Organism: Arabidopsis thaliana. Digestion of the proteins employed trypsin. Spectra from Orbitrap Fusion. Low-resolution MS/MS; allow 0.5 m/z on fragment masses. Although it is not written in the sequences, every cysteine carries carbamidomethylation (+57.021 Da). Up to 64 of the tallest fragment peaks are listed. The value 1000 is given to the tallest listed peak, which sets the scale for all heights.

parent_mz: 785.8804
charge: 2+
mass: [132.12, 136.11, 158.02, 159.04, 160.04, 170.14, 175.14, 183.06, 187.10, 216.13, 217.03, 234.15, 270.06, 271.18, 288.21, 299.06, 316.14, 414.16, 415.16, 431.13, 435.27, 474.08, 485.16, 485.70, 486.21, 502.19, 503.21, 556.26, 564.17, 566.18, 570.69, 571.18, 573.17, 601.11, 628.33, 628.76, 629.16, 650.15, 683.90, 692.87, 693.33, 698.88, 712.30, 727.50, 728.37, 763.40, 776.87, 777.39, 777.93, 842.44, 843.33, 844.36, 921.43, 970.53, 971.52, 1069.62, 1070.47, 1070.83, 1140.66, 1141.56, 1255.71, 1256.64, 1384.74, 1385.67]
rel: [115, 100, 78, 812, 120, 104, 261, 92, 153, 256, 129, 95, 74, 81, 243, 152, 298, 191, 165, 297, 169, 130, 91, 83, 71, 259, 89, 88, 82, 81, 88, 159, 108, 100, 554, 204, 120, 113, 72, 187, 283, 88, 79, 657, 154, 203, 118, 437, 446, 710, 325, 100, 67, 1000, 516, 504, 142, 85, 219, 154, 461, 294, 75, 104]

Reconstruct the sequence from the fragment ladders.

At charge 2+, a precursor m/z of 785.8804 gives a neutral mass of 1569.746 Da.

Starting from water plus a proton (19.018), the y series reads from the C-terminus:
y1 175.14: +156.12 = R
y3 435.27: +260.13 = a gap, perhaps E + M, or F + L/I, or L/I + M(+15.99), or P + Y
y5 727.50: +292.23 = a gap, perhaps E + Y
y6 842.44: +114.94 = D
y7 970.53: +128.09 = K/Q
y8 1069.62: +99.09 = V
y9 1140.66: +71.04 = A
y10 1255.71: +115.05 = D
y11 1384.74: +129.03 = E
From the last y ion up to MH+: 186.01 = W

The b-ion series, read from the N-terminus, with a start of 1.007 (one proton):
b2 316.14: +315.13 = a gap, perhaps E + W
b3 431.13: +114.99 = D
b4 502.19: +71.06 = A

Sequence with mass gaps: WEDAV(K/Q)D<292.23><260.13>R.

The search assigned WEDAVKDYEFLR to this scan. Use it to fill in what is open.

Gap 292.23 -> YE (292.106)
Gap 260.13 -> FL (260.152)
Its calculated mass is 1569.746 Da, and the precursor gives 1569.746.

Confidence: very high, 99%
Assigned peaks: 136.11 imm Y; 158.02 y1-NH3; 175.14 y1; 271.18 y2-NH3; 288.21 y2 or a2; 316.14 b2; 431.13 b3; 435.27 y3; 485.70 y7^2+; 502.19 b4; 503.21 b4 M+1; 628.33 y10^2+; 683.90 y11-H2O^2+; 693.33 y11^2+; 698.88 b11^2+; 712.30 b6-NH3; 727.50 y5; 728.37 y5 M+1; 776.87 precursor-H2O^2+; 842.44 y6; 843.33 y6 M+1; 970.53 y7; 971.52 y7 M+1; 1069.62 y8; 1070.47 y8 M+1; 1140.66 y9; 1141.56 y9 M+1; 1255.71 y10; 1256.64 y10 M+1; 1384.74 y11